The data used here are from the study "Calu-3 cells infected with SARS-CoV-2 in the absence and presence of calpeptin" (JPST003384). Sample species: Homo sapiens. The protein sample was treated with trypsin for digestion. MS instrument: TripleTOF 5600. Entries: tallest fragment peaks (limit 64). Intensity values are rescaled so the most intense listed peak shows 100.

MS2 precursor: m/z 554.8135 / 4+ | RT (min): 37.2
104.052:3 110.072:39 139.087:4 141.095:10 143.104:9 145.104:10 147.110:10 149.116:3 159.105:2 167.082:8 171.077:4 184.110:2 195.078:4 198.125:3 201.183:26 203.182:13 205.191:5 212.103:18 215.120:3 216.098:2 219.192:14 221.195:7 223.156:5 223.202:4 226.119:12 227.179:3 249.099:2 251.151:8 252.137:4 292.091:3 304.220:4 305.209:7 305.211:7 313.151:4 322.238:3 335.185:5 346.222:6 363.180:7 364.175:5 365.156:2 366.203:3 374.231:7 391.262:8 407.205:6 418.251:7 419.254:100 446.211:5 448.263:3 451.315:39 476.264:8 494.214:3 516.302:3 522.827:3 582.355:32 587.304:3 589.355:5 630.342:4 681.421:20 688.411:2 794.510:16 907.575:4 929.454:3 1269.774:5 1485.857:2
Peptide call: [iTRAQ8plex]-NPNTSEPQHLLVMK[iTRAQ8plex] - 99%
Chemical formula: C83[13C]14H162N26[15N]2O28S
Calculated mass: 2215.2244 Da
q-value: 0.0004
Species: Homo sapiens
Peak annotations:
  419.254 b1
  451.315 y1
  110.072 immonium H
  582.355 y2
  681.421 y3
  212.103 internal-PN
  794.510 y4
  226.119 internal-PQ
  391.262 a1
  305.211 whole tag
  1269.774 y8
  630.342 b3
  313.151 internal-PNT
  907.575 y5
  929.454 b6-H2O
  516.302 b2
  104.052 immonium M
  522.827 y6²⁺
  688.411 internal-PQHLLV
  1485.857 y10
  216.098 internal-NT